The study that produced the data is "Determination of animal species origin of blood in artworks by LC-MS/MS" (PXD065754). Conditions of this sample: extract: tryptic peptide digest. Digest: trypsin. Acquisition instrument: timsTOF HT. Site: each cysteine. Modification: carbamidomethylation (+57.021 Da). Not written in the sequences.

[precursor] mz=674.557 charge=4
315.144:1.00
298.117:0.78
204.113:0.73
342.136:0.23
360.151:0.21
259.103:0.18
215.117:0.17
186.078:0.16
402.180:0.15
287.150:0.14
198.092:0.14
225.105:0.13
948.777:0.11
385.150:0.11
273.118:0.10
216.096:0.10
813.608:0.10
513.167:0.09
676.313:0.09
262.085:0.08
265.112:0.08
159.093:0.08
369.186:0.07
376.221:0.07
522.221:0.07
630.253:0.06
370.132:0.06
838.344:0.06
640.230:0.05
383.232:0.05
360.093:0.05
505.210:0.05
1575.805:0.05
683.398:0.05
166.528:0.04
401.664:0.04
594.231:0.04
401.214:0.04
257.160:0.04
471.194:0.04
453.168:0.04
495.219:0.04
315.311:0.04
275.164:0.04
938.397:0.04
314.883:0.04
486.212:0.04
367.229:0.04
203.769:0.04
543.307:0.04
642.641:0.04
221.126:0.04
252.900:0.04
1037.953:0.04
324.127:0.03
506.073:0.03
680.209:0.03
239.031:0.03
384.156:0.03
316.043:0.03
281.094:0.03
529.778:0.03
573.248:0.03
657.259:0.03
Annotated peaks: 376.221 = y3 | 369.186 = y6++ | 529.778 = y9++ | 315.144 = b2 | 402.180 = b3 | 573.248 = b5 | 938.397 = b8 | 257.160 = y2-H2O | 298.117 = b2-NH3 | 385.150 = b3-NH3 | 657.259 = b6-NH3 | 287.150 = a2 | 259.103 = internal SGN | 273.118 = internal QSG | 360.151 = internal SGNT | 159.093 = imm. W
Peptide candidates:
1. WQSGNTYTCSVSHEALHSHHTQK (high)
PTMs: only the fixed ones
Formula: C114H167N37O38S
Intensity explained: 45%
Cleavages seen: 7 of 22
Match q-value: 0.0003
Neutral mass: 2694.199 Da